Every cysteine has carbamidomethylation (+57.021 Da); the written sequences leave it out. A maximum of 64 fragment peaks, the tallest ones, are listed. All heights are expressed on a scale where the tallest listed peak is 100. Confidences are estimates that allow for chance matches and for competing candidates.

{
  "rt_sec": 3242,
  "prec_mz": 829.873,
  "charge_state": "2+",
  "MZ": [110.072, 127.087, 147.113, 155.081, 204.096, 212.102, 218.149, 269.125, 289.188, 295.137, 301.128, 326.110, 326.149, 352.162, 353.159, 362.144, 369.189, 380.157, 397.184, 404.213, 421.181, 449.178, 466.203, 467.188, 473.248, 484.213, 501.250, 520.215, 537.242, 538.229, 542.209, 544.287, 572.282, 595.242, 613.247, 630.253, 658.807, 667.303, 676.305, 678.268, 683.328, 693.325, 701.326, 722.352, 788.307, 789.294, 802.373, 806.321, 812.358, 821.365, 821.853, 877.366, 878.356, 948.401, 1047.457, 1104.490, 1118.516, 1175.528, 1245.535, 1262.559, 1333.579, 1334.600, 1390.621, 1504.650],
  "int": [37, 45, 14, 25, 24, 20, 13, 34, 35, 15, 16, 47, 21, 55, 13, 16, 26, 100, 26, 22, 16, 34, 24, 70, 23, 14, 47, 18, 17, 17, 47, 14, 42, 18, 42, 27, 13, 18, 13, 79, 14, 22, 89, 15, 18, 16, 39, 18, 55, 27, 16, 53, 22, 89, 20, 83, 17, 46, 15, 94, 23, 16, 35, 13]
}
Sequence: GPNGASAGVAAQHSQCF
Posterior probability: 0.99
Modified residues: only the fixed ones; Elemental formula: C68H103N23O24S; Backbone bonds with an ion: 13 of 16; From protein: Pyruvate dehydrogenase E1 component subunit beta, mitochondrial (PDHB, P11177); Species: Homo sapiens; Residues whose order the peaks leave open: G1-P2, S14-Q15, C16-F17
Peak identities: y5 678.27, y6 806.32, y7 877.37, y8 948.40, y9 1047.46, y10 1104.49, y11 1175.53, y12 1262.56, y13 1333.58, y14 1390.62, y15 1504.65, b2 155.08, b3 269.13, b4 326.15, b5 397.18, b6 484.21, b13 1118.52, b15^2+ 667.30, y6-H2O 788.31, y6-NH3 789.29, y12-NH3 1245.54, b5-NH3 380.16, b6-H2O 466.20, b6-NH3 467.19, b7-H2O 537.24, b7-NH3 538.23, b8-NH3 595.24, b9-H2O 693.33, b15-NH3^2+ 658.81, a2 127.09, a5 369.19, prec-NH3^2+ 821.37, int(PN) 212.10, int(QHS) 353.16, imm H 110.07

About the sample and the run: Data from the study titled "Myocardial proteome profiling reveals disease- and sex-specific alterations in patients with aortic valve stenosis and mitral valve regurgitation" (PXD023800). The sample under study is from Homo sapiens. Conditions of this sample: run type: pooled QC; method: Q Exactive HF-X, label-free data-dependent acquisition, unfractionated. Enzymatic digestion was performed using trypsin. The peptide ions were fragmented by HCD.